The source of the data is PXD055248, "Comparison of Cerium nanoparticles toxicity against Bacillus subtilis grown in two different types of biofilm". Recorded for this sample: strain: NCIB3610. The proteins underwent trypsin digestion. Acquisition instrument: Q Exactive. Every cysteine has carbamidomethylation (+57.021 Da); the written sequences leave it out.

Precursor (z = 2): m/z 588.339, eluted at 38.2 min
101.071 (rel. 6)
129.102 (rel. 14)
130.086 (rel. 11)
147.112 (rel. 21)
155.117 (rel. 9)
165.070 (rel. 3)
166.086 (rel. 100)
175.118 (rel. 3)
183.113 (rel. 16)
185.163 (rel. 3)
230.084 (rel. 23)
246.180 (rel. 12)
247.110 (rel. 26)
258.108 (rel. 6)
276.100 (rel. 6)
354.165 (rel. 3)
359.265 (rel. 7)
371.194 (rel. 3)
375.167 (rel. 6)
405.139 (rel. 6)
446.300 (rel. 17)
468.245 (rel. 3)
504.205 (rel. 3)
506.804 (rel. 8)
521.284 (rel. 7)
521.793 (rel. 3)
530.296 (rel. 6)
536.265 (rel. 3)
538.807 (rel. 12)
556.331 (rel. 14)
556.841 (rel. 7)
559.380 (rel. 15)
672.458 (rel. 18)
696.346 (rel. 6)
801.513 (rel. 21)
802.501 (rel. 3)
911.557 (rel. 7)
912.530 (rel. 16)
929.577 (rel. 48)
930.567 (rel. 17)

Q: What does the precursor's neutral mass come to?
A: From (m/z − 1.00728) × 2 we get 1174.663 Da.

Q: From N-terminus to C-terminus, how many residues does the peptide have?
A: A total of 10 residues.

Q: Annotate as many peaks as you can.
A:
mz,ion
147.112,y(1)
246.180,y(2)
359.265,y(3)
446.300,y(4)
559.380,y(5)
672.458,y(6)
801.513,y(7)
929.577,y(8)
538.807,y(9)^2
247.110,b(2)
375.167,b(3)
504.205,b(4)
129.102,y(1)-H2O
130.086,y(1)-NH3
911.557,y(8)-H2O
912.530,y(8)-NH3
506.804,y(9)-CH4SO^2
530.296,y(9)-NH3^2
183.113,b(2)-CH4SO
258.108,internal-QE
276.100,internal-M(ox)Q
371.194,internal-QEI
405.139,internal-M(ox)QE
101.071,Q immonium

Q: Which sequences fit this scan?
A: VM(ox)QEILSIVK 0.99

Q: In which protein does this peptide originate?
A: Transcription antiterminator LicT (licT, P39805), residues 178 to 187.

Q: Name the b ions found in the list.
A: b2, b3 and b4.

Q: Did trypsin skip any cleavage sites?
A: Count: 0.